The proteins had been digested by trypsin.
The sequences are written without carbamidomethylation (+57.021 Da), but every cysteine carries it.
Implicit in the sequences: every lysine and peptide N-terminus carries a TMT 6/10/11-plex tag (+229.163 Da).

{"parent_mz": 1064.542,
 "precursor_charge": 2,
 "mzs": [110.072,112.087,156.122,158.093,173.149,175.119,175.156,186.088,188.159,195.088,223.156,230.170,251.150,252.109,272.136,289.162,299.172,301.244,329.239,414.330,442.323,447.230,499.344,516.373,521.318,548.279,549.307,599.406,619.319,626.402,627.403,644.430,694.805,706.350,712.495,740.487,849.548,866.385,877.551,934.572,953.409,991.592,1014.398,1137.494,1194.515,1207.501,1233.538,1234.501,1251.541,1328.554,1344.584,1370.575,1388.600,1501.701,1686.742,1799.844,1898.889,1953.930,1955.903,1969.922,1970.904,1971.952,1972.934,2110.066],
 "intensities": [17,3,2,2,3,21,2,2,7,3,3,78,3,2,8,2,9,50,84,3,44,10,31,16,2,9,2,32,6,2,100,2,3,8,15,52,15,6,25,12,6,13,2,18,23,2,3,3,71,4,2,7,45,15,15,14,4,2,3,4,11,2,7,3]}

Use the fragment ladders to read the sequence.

Taking the precursor at m/z 1064.542 with its charge of 2+, we get a neutral mass of 2127.069 Da.

Reading from the C-terminal end, the y series starts at water plus a proton (19.018):
y1 175.119: +156.101 = R
y2 289.162: +114.043 = N
y4 447.230: +158.068 = a gap that could be A + S, or G + T
y5 548.279: +101.049 = T
y6 619.319: +71.040 = A
y7 706.350: +87.031 = S
y8 866.385: +160.035 = C(+57.02)
y9 953.409: +87.024 = S
y11 1137.494: +184.085 = a gap that could be P + S
y12 1194.515: +57.021 = G
y13 1251.541: +57.026 = G
y14 1388.600: +137.059 = H
y15 1501.701: +113.101 = L/I
MH+ - last y ion: 626.38 = an open gap

b ions, from the N-terminus, starting at a proton (1.007):
b1 329.239: +328.232 = V with the terminal +229.16
b2 442.323: +113.084 = L/I
b3 499.344: +57.021 = G
b4 627.403: +128.059 = Q
b5 740.487: +113.084 = L/I
b6 877.551: +137.064 = H
b7 934.572: +57.021 = G
b8 991.592: +57.020 = G

Together the steps give VLGQLHGG(184.085 Da)SCSAT(158.068 Da)NR, with each open stretch written as its mass. L stands for leucine or isoleucine, which have the same mass.

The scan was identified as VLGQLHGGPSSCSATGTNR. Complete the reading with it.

184.085 = PS (calculated 184.085)
158.068 = GT (calculated 158.069)
Whole peptide: calculated 2127.069 Da, measured 2127.069.

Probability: 99%
Explained peaks: 627.403 [b4] | 329.239 [b1] | 230.170 [intact tag] | 1251.541 [y13] | 740.487 [b5] | 301.244 [a1] | 1388.600 [y14] | 442.323 [b2] | 599.406 [a4] | 499.344 [b3] | 877.551 [b6] | 1194.515 [y12] | 175.119 [y1] | 1137.494 [y11] | 110.072 [imm H] | 1501.701 [y15] | 1686.742 [y17] | 849.548 [a6] | 712.495 [a5] | 1799.844 [y18] | 991.592 [b8] | 934.572 [b7] | 447.230 [y4] | 299.172 [int(LGQ)] | 548.279 [y5] | 706.350 [y7] | 272.136 [y2-17] | 1370.575 [y14-18] | 953.409 [y9] | 619.319 [y6] | 866.385 [y8] | 414.330 [a2] | 195.088 [int(HG)] | 694.805 [y14^2] | 1234.501 [y13-17] | 251.150 [int(LH)] | 1233.538 [y13-18] | 112.087 [imm R-17] | 223.156 [int(LH-28)] | 289.162 [y2] | 158.093 [y1-17] | 252.109 [int(HGG)] | 186.088 [int(GQ)]